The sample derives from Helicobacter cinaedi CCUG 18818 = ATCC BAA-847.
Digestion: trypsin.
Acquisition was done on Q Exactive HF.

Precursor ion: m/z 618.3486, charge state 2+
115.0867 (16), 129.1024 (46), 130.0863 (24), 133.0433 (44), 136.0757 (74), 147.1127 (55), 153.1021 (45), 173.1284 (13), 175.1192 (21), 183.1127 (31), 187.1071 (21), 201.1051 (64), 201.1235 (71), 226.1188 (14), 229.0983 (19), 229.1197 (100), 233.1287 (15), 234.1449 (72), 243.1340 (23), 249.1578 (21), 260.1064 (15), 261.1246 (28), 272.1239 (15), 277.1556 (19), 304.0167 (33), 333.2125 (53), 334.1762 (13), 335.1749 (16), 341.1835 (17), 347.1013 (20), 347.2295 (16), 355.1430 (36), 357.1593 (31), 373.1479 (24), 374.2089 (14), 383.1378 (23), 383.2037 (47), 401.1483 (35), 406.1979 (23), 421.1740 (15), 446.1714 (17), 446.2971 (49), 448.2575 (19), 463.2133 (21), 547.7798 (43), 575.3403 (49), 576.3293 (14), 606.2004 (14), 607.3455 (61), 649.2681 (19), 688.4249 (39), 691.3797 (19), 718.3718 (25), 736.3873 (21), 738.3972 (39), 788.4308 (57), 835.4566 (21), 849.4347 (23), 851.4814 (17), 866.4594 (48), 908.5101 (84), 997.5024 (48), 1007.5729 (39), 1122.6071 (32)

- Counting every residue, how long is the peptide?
  The peptide is 11 residues long.

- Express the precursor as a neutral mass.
  The neutral mass is 1234.683 Da, from (m/z − 1.00728) × 2.

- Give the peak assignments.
  129.1024 -> y1-H2O | 130.0863 -> y1-NH3 | 136.0757 -> Imm-Y | 147.1127 -> y1 | 201.1235 -> a2 | 229.1197 -> b2 | 272.1239 -> internal DVG | 333.2125 -> y3 | 334.1762 -> internal GYI | 406.1979 -> internal YIE | 446.2971 -> y4 | 575.3403 -> y5 | 688.4249 -> y6 | 851.4814 -> y7 | 908.5101 -> y8 | 1007.5729 -> y9 | 1122.6071 -> y10

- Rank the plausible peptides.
  IDVGYIELSVK [secure]
Another precursor seems to contribute: AC[Carbamidomethyl]DVC[Carbamidomethyl]VSLC[Carbamidomethyl]PSGVLGMK, 3+, precursor 618.29. Ions: 335.1749 -> y3 | 347.1013 -> b3 | 446.1714 -> b4 | 448.2575 -> y4 | 606.2004 -> b5 | 691.3797 -> y7 | 788.4308 -> y8